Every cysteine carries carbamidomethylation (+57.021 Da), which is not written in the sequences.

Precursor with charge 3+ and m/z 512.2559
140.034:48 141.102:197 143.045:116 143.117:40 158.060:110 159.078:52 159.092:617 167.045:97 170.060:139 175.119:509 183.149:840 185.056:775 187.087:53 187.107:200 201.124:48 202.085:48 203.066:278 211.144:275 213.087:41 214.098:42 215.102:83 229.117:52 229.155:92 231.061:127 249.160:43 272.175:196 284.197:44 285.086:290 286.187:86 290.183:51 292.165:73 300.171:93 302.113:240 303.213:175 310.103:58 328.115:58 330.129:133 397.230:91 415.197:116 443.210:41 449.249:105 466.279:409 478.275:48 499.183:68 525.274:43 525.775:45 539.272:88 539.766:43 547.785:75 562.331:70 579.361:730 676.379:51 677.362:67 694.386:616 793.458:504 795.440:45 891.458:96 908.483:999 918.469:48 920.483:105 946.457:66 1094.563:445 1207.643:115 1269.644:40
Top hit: DDPLWDVDLYKR, confident
Modified residues: none | Calculated monoisotopic mass: 1533.7464 Da | Mass error: -0.3 ppm | Explained intensity: 76% | Bond coverage: 10 of 11 | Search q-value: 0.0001 | Taxon: Madurella mycetomatis | Stretches of unproven order: none
Fragment ions: y7+ 908.483 | PL-CO internal 183.149 | y4+ 579.361 | imm(W) 159.092 | y5+ 694.386 | y1+ 175.119 | y6+ 793.458 | y8+ 1094.563 | y3+ 466.279 | a2+ 203.066 | PL internal 211.144 | WD internal 302.113 | DV-CO internal 187.107 | LW-CO internal 272.175 | y2+ 303.213 | DVD internal 330.129 | b2+ 231.061 | LWD internal 415.197 | y9+ 1207.643 | y3-NH3+ 449.249 | y7-NH3+ 891.458 | LW internal 300.171 | y6++ 397.230 | y8-NH3++ 539.272 | y2-NH3+ 286.187 | DV internal 215.102 | y8++ 547.785 | YK internal 292.165 | y4-NH3+ 562.331 | y5-NH3+ 677.362 | b3+ 328.115 | b3-H2O+ 310.103 | DL internal 229.117 | y5-H2O+ 676.379 | y4++ 290.183 | DL-CO internal 201.124 | DP internal 213.087 | DVDL internal 443.210

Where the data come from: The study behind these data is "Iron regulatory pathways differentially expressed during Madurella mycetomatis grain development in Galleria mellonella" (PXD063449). The sample was prepared from Madurella mycetomatis. Experimental condition: strain: MM55; material: mycelia; treatment: iron limitation; time: 7 days; medium: iron-deplete yeast nitrogen base with glucose and glutamine, pH 6.5; extract: SDS lysate, FASP tryptic digest. Enzyme used for proteolysis: trypsin. Instrument: Q Exactive, HCD.